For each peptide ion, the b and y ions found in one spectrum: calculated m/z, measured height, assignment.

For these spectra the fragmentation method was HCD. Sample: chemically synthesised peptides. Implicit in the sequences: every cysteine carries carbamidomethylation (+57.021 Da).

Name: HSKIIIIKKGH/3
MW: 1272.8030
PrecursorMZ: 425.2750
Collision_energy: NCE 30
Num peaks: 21
156.08 519 y1
213.10 440 y2
225.10 320 b2
235.15 100 y4²⁺
290.18 340 b5²⁺
291.69 260 y5²⁺
341.19 729 y3
346.73 290 b6²⁺
348.23 180 y6²⁺
353.19 110 b3
466.28 360 b4
469.29 909 y4
531.36 100 b9²⁺
559.87 150 b10²⁺
568.88 549 y10²⁺
579.36 639 b5
582.37 999 y5
692.45 330 b6
695.46 490 y6
805.53 190 b7
808.54 170 y7

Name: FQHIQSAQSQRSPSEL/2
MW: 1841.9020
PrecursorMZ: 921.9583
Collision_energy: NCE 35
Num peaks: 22
276.13 80 b2
413.19 999 b3
445.23 80 y4
526.28 160 b4
532.26 30 y5
654.34 80 b5
688.36 70 y6
741.37 20 b6
784.39 170 y14²⁺
812.40 20 b7
816.42 50 y7
856.41 40 b15²⁺
903.45 150 y8
940.46 20 b8
1031.51 140 y9
1102.55 180 y10
1189.58 460 y11
1311.66 20 b11
1317.64 759 y12
1398.69 20 b12
1430.72 410 y13
1567.78 130 y14

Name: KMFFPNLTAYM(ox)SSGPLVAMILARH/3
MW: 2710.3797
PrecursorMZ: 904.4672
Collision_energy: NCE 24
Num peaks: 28
156.08 999 y1
260.14 111 b2
312.18 166 y2
383.21 333 y3
407.21 111 b3
496.30 333 y4
554.28 666 b4
560.84 611 y10²⁺
589.35 333 y11²⁺
609.38 222 y5
632.86 222 y12²⁺
676.38 222 y13²⁺
724.34 111 b12²⁺
740.42 389 y6
811.46 999 y7
878.46 222 b7
901.44 389 b16²⁺
950.97 389 b17²⁺
979.51 166 b8
986.49 444 b18²⁺
1050.54 111 b9
1079.56 777 y20²⁺
1108.55 222 b20²⁺
1120.67 222 y10
1153.10 166 y21²⁺
1177.69 166 y11
1213.61 166 b10
1226.63 278 y22²⁺

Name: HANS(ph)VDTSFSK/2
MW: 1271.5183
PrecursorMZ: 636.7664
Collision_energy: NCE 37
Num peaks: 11
147.11 519 y1
209.10 999 b2
234.14 719 y2
323.15 140 b3
381.21 260 y3
468.25 210 y4
568.24 40 y10²⁺
569.29 350 y5
684.32 150 y6
704.24 120 b6
783.39 70 y7

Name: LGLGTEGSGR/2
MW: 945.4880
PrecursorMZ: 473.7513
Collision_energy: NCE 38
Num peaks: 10
171.11 250 b2
175.12 90 y1
232.14 40 y2
319.17 50 y3
376.19 470 y4
505.24 240 y5
606.28 210 y6
663.31 999 y7
776.39 150 y8
833.41 500 y9

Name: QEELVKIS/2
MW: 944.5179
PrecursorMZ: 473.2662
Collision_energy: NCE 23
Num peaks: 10
106.05 220 y1
219.13 280 y2
258.11 190 b2
347.23 999 y3
387.15 110 b3
420.74 190 b7²⁺
446.30 370 y4
559.38 220 y5
599.30 180 b5
688.42 350 y6

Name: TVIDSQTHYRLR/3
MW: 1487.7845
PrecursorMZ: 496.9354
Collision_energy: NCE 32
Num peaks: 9
175.12 50 y1
201.12 150 b2
372.72 10 y5²⁺
423.24 20 y6²⁺
487.27 10 y7²⁺
530.79 470 y8²⁺
588.30 350 y9²⁺
644.84 999 y10²⁺
694.38 50 y11²⁺

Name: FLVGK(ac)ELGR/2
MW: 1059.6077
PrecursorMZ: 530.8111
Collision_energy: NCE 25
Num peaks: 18
175.12 10 y1
232.14 80 y2
261.16 669 b2
322.69 10 y5²⁺
345.22 40 y3
351.20 10 y6²⁺
360.23 110 b3
400.73 450 y7²⁺
417.25 10 b4
457.28 100 y8²⁺
474.27 120 y4
587.36 30 b5
644.37 70 y5
701.39 739 y6
716.40 20 b6
800.46 999 y7
829.48 20 b7
913.55 50 y8

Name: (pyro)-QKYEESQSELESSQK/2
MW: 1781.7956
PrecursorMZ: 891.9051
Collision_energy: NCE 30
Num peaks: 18
147.11 320 y1
240.13 639 b2
275.17 230 y2
362.20 440 y3
403.20 559 b3
449.24 999 y4
532.24 420 b4
578.28 589 y5
661.28 420 b5
691.36 539 y6
748.31 130 b6
820.40 180 y7
876.37 170 b7
907.44 859 y8
1035.50 250 y9
1122.53 979 y10
1251.57 470 y11
1380.61 200 y12

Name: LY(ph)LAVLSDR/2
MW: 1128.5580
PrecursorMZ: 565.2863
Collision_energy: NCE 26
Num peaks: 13
175.12 120 y1
290.15 50 y2
357.12 999 b2
377.18 380 y3
470.21 470 b3
490.26 879 y4
541.24 519 b4
589.33 549 y5
640.31 280 b5
660.37 639 y6
753.39 70 b6
773.45 999 y7
1016.48 260 y8

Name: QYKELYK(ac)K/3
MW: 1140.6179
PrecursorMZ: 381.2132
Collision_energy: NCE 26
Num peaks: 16
147.11 140 y1
240.64 110 y3²⁺
275.14 10 b4²⁺
292.13 20 b2
297.19 40 y4²⁺
317.22 829 y2
425.76 120 y6²⁺
480.28 999 y3
498.26 90 b7²⁺
507.29 100 y7²⁺
549.27 20 b4
593.37 230 y4
662.35 10 b5
722.41 160 y5
825.41 30 b6
850.50 20 y6

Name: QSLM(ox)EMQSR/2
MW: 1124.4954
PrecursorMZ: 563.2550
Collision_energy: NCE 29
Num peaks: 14
175.12 120 y1
216.10 160 b2
262.15 280 y2
329.18 60 b3
390.21 350 y3
399.17 290 y6²⁺
455.71 200 y7²⁺
521.25 659 y4
650.29 999 y5
736.30 30 b6
797.33 549 y6
864.36 30 b7
910.41 360 y7
997.44 200 y8

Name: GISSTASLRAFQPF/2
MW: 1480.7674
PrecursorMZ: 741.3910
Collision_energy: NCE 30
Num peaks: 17
166.09 130 y1
171.11 90 b2
258.14 40 b3
263.14 999 y2
391.20 30 y3
658.85 30 b13²⁺
765.40 50 y6
873.48 40 b9
878.49 40 y7
944.52 30 b10
965.52 100 y8
1036.56 100 y9
1091.58 80 b11
1137.61 50 y10
1219.64 390 b12
1224.64 40 y11
1311.67 60 y12

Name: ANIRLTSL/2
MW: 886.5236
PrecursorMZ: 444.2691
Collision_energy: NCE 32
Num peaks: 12
132.10 999 y1
186.09 559 b2
219.13 829 y2
299.17 40 b3
320.18 40 y3
455.27 430 b4
568.36 260 b5
589.37 659 y5
669.40 549 b6
702.45 919 y6
756.44 559 b7
816.49 430 y7